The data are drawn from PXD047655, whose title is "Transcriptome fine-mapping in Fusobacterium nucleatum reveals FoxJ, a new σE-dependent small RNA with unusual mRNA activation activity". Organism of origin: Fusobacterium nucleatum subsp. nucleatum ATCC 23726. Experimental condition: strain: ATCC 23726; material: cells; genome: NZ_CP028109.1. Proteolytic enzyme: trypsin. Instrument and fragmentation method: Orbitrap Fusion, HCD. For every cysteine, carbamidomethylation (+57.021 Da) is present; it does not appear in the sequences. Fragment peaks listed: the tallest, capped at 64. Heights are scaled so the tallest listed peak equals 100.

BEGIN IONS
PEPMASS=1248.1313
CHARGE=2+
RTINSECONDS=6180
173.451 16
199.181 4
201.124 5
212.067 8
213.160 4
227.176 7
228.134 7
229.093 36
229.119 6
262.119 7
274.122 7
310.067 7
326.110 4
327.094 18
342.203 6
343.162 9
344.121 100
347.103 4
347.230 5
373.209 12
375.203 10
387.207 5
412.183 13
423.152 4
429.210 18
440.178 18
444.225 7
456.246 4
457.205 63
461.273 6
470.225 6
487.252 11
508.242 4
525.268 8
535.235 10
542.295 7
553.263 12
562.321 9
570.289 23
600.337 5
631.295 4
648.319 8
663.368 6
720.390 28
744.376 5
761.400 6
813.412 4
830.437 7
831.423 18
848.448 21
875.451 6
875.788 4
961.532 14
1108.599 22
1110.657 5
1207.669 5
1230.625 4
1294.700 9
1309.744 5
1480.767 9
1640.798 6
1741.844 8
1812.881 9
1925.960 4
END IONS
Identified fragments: 347.230 = y3 +SIK; 461.273 = y4 +N; 562.321 = y5 +T; 663.368 = y6 +T; 720.390 = y7 +G; 848.448 = y8 +Q; 961.532 = y9 +I; 1108.599 = y10 +F; 1207.669 = y11 +V; 1294.700 = y12 +S; 1480.767 = y14 +GE; 1640.798 = y15 +C; 1741.844 = y16 +T; 1812.881 = y17 +A; 1925.960 = y18 +I; 229.093 = b2 +NN; 344.121 = b3 +D; 457.205 = b4 +I; 570.289 = b5 +I; 830.437 = y8-H2O; 831.423 = y8-NH3; 212.067 = b2-NH3; 326.110 = b3-H2O; 327.094 = b3-NH3; 440.178 = b4-NH3; 553.263 = b5-NH3; 429.210 = a4; 542.295 = a5; 199.181 = int II-CO; 201.124 = int SI; 227.176 = int II; 229.119 = int DI; 342.203 = int DII; 343.162 = int NDI; 347.103 = int CGE; 456.246 = int NDII
Candidates:
  NNDIIIATCGESVFIQGTTNSIK	near certain, 99%
PTMs: only the fixed ones | Elemental formula: C106H175N29O38S | Share of listed intensity explained: 74% | Cleavages seen: 18 of 22 | Organism: Fusobacterium nucleatum | Observed mass: 2494.248 Da